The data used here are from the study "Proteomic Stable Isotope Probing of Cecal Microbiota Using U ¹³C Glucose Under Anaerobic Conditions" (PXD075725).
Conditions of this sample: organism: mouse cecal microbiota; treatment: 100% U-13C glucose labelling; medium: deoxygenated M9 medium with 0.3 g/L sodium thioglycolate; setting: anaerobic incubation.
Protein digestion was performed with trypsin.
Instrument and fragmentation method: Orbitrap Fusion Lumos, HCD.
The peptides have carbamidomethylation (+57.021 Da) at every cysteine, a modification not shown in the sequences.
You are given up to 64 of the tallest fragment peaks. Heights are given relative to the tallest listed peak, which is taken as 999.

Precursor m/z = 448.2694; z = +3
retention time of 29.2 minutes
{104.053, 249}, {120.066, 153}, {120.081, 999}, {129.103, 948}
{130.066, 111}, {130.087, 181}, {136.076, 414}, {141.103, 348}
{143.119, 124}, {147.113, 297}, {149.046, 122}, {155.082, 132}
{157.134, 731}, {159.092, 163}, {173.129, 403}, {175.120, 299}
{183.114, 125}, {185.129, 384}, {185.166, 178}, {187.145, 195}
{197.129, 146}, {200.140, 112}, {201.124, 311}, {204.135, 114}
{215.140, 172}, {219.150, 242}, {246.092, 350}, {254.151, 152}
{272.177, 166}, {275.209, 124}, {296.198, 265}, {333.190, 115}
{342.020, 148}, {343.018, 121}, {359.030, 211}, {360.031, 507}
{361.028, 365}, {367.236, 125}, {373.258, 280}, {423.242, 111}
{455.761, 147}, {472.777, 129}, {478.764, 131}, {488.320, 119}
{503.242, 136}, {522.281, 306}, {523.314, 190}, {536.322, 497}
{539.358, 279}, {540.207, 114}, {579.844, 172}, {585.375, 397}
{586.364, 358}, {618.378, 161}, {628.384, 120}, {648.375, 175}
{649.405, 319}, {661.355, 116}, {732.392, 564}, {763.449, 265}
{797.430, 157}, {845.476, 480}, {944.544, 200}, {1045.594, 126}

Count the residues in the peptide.
A total of 12 residues.

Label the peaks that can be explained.
147.113 -> y1 | 275.209 -> y2 | 661.355 -> y5 | 732.392 -> y6 | 845.476 -> y7 | 423.242 -> y7^2 | 944.544 -> y8 | 472.777 -> y8^2 | 1045.594 -> y9 | 579.844 -> y10^2 | 185.129 -> b2 | 129.103 -> y1-18 | 130.087 -> y1-17 | 157.134 -> a2

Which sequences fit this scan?
LALTVIAQEEKK
Estimated probability: 0.99
Other candidates: none in contention